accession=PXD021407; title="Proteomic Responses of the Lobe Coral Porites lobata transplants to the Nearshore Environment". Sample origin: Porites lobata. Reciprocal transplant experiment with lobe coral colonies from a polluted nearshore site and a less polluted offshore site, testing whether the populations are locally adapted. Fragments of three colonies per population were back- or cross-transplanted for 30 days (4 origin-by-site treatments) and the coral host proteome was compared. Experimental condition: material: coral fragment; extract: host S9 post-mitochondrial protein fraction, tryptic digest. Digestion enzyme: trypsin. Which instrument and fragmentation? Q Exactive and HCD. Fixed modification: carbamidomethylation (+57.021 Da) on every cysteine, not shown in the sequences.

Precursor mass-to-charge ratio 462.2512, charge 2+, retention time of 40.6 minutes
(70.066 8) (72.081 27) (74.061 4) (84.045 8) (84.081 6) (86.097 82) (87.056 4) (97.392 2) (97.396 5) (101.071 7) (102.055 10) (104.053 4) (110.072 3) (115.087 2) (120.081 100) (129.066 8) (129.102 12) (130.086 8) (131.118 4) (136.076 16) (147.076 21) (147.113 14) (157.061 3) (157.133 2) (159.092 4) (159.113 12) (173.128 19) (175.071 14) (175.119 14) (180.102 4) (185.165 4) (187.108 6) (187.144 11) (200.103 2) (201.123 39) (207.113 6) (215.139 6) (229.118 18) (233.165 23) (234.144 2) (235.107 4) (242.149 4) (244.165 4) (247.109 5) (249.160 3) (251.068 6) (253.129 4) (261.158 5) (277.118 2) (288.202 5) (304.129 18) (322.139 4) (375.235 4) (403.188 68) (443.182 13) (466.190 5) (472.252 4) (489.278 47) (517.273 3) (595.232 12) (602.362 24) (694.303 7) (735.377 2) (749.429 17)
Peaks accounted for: 175.119 (y1 +R), 375.235 (y3 +TV), 489.278 (y4 +N), 602.362 (y5 +I), 749.429 (y6 +F), 175.071 (b2 +SS), 322.139 (b3 +F), 472.252 (y4-NH3), 157.061 (b2-H2O), 304.129 (b3-H2O), 147.076 (a2), 173.128 (internal TV-CO), 201.123 (internal TV), 207.113 (internal SF-CO), 233.165 (internal FI-CO), 235.107 (internal SF), 261.158 (internal FI), 72.081 (imm V), 74.061 (imm T), 86.097 (imm L/I), 87.056 (imm N), 120.081 (imm F)
Best hit: SSFINTVR
Certainty: confident
Modified residues: none; Molecular formula: C40H66N12O13; Monoisotopic mass: 922.4872 Da; Bond coverage: 5 of 7; Neutral mass: 922.488 Da; Residues the ladder does not order: T6-V7